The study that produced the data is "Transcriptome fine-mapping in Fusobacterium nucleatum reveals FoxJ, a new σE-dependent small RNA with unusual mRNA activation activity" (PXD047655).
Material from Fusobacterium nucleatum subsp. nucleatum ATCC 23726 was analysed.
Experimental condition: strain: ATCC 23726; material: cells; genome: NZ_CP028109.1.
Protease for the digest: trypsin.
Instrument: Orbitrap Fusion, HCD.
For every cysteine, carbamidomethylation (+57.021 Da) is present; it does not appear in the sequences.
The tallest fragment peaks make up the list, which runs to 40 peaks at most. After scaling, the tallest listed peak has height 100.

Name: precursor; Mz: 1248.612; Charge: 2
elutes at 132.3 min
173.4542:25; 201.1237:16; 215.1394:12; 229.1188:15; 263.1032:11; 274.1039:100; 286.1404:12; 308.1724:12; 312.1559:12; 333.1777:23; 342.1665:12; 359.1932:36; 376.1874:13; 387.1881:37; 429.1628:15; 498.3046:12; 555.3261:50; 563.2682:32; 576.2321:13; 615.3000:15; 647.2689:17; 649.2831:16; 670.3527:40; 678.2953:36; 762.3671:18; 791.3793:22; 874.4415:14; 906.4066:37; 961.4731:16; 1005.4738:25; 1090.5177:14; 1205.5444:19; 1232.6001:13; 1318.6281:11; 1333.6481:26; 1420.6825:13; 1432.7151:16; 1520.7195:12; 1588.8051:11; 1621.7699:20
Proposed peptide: TGDIIDFITTTIDESGFN[+0.9840]GHLTK [0.99]
Calculated mass: 2495.2068 Da
Explained intensity: 58%
Bonds covered: 14 of 22
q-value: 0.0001
Source protein: Cell division protein FtsA (ftsA, D5RBA7)
Residues: 294-316
Stretches of unproven order: T1-D3, I5-D6, G16-F17, H20-K23
Ions assigned: internal-DI-28 (201.1237), internal-IT (215.1394), internal-DI (229.1188), internal-DF (263.1032), b3 (274.1039), internal-GDI (286.1404), internal-GHL (308.1724), a4 (359.1932), internal-IDF (376.1874), b4 (387.1881), y4 (498.3046), y5 (555.3261), b6 (615.3000), y6 (670.3527), b7 (762.3671), y8 (874.4415), y9 (961.4731), y10 (1090.5177), y11 (1205.5444), y12 (1318.6281), y14 (1520.7195), y15 (1621.7699)